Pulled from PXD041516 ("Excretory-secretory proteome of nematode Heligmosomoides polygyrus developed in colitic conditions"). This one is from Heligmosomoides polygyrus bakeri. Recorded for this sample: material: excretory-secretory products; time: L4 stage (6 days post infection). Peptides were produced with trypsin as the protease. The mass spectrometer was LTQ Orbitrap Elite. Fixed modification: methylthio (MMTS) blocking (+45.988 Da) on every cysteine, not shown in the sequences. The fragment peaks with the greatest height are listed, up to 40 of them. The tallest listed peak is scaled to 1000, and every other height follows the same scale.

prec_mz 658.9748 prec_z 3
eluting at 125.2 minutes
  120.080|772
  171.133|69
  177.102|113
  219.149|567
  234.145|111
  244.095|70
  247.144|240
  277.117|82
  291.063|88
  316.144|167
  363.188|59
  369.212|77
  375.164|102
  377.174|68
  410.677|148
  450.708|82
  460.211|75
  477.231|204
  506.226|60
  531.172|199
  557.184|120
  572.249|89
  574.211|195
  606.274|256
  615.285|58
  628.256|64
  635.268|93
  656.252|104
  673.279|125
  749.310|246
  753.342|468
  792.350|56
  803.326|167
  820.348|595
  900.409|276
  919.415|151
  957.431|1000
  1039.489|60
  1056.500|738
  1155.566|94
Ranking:
  FVSGDENAVVGFFENESK: confident, 99%
Mods: none | Molecular formula: C88H127N21O31 | Calculated monoisotopic mass: 1973.9007 Da | Matched intensity: 78% | Bond coverage: 13 of 17 | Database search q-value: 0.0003 | From protein: protein disulfide-isomerase (HPBE_LOCUS18372, A0A183G8Y5) | Observed mass: 1973.903 Da | Order taken from the database: F1-V2, S3-D5, S17-K18
Ions assigned:
m/z 957.431: y8
m/z 120.080: F immonium
m/z 1056.500: y9
m/z 820.348: b8
m/z 219.149: a2
m/z 753.342: y6
m/z 900.409: y7
m/z 606.274: y5
m/z 749.310: b7
m/z 247.144: b2
m/z 477.231: y4
m/z 803.326: b8-NH3
m/z 919.415: b9
m/z 234.145: y2
m/z 1155.566: y10
m/z 635.268: b6
m/z 277.117: internal-FE
m/z 450.708: y7^2
m/z 244.095: internal-EN
m/z 377.174: y6^2
m/z 506.226: b5
m/z 363.188: y3
m/z 792.350: a8